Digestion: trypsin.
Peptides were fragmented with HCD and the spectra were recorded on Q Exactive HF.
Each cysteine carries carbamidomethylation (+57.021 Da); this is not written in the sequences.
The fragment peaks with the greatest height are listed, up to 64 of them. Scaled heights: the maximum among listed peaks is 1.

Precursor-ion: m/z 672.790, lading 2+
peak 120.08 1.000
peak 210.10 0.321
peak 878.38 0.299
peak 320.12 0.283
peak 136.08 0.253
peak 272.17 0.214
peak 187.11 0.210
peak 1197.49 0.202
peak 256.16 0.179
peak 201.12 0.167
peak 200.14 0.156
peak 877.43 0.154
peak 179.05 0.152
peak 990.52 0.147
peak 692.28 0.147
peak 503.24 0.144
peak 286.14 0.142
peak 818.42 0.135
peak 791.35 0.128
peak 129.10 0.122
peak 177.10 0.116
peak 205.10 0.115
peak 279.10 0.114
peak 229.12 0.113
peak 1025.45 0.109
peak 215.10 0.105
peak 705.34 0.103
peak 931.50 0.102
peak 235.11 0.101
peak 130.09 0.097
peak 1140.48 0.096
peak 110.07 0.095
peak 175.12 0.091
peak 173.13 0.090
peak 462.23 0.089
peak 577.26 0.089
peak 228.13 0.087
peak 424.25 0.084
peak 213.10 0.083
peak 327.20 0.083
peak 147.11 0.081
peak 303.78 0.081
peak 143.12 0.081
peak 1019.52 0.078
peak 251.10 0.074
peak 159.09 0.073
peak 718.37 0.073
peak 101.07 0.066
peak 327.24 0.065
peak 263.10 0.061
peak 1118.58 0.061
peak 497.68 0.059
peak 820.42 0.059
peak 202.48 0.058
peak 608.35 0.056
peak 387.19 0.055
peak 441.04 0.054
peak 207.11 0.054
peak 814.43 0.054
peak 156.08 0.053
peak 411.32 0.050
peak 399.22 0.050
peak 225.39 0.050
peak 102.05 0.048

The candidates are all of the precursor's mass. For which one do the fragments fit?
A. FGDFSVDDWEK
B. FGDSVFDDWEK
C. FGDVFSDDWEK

(A)

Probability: 0.99
Ions assigned:
immonium E: 102.05
immonium F: 120.08
y1-H2O: 129.10
y1-NH3: 130.09
y1: 147.11
immonium W: 159.09
a2: 177.10
b2: 205.10
b3: 320.12
y3: 462.23
y4: 577.26
y5: 692.28
y6: 791.35
y7: 878.38
y8: 1025.45
y9: 1140.48
y10: 1197.49